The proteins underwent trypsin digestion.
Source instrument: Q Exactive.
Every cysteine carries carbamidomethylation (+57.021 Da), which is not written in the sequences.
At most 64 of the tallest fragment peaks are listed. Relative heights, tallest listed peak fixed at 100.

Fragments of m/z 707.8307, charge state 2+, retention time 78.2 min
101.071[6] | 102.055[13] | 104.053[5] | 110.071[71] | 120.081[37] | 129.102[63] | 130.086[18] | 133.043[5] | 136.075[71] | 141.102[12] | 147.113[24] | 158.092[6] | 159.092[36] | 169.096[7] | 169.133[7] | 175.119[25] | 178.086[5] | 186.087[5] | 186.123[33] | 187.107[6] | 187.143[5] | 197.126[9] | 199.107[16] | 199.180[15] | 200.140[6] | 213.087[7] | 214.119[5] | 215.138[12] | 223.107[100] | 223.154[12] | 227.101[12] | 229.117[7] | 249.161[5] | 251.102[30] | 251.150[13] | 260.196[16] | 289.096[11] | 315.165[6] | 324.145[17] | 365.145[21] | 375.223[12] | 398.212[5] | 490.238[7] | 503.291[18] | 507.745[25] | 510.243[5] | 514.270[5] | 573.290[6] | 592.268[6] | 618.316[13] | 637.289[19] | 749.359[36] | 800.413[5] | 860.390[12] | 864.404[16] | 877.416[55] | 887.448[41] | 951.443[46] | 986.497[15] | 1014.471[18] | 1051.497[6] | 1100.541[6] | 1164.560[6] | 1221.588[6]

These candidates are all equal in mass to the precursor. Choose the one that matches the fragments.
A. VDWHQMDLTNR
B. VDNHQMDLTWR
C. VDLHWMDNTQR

A

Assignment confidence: 99%
Fragment ions: 101.07 Q immonium, 104.05 M immonium, 110.07 H immonium, 158.09 y_1-NH3, 159.09 W immonium, 175.12 y_1, 187.11 a_2, 503.29 y_4, 507.75 y_8^2, 592.27 y_9-NH3^2, 618.32 y_5, 749.36 y_6, 860.39 y_7-NH3, 877.42 y_7, 1014.47 y_8